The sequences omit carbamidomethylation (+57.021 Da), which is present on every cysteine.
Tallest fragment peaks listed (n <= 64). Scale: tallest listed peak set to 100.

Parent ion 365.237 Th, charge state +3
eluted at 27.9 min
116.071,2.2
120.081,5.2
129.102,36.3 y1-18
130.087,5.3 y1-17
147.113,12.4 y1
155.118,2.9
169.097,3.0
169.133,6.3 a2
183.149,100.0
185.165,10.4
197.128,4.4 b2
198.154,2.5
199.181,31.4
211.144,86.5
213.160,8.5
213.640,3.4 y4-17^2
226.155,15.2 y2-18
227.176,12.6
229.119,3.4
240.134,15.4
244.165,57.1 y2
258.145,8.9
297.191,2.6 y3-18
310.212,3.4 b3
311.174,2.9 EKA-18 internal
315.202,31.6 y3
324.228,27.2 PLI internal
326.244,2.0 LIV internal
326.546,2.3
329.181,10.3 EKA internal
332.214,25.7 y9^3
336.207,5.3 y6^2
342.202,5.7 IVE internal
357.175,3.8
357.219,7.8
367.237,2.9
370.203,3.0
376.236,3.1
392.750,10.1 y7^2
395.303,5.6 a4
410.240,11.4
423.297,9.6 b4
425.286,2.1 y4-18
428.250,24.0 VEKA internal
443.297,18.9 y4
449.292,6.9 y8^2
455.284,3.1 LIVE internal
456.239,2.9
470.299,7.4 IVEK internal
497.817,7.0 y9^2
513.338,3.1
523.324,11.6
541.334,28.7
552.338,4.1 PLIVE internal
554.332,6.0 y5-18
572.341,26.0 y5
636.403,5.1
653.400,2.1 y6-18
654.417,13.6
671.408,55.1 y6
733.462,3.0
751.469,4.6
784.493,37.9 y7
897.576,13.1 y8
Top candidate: VPLIVEKAPK, 0.99
Chemical formula: C52H92N12O13; Monoisotopic mass: 1092.6907 Da

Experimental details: Experimental condition: run type: standard. Spectra were acquired by HCD fragmentation. Origin: chemical peptide synthesis.